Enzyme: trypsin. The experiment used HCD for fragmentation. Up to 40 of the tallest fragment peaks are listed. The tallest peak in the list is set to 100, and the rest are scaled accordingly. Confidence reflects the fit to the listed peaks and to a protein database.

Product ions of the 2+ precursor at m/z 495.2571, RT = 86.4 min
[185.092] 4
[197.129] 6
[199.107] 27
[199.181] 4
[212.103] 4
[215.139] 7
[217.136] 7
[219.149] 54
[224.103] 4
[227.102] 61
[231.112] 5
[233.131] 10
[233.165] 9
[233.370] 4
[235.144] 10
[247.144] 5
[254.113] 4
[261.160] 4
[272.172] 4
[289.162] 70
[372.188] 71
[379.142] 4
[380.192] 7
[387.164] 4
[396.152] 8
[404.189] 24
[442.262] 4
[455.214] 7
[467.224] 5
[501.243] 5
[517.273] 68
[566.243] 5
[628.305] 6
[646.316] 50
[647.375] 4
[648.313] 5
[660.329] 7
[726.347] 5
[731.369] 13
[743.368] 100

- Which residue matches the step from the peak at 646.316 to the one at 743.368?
  Spacing 97.052 -> proline (P), residue mass 97.053.

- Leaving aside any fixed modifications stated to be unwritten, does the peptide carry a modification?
  No, none to report.

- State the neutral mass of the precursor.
  In daltons, 988.500, from (m/z − 1.00728) × 2.

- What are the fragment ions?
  {"743.37": "y7", "372.19": "y7^2+", "289.16": "y3", "517.27": "y5", "227.10": "PE internal", "219.15": "a2", "646.32": "y6", "199.11": "PE-CO internal", "404.19": "y4", "455.21": "PEID internal", "628.31": "y6-H2O", "726.35": "y7-NH3", "247.14": "b2", "387.16": "y4-NH3"}

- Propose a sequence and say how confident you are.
  VFPEIDGGR [99%]

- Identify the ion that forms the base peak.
  At m/z 743.368 the ion is y7, which denotes the last 7 residues (PEIDGGR), charge 1+.

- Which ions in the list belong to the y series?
  y3, y4, y5, y6 and y7.

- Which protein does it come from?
  Alpha-1,4-glucan:maltose-1-phosphate maltosyltransferase (glgE, Q8KAR6), residues 28 to 36.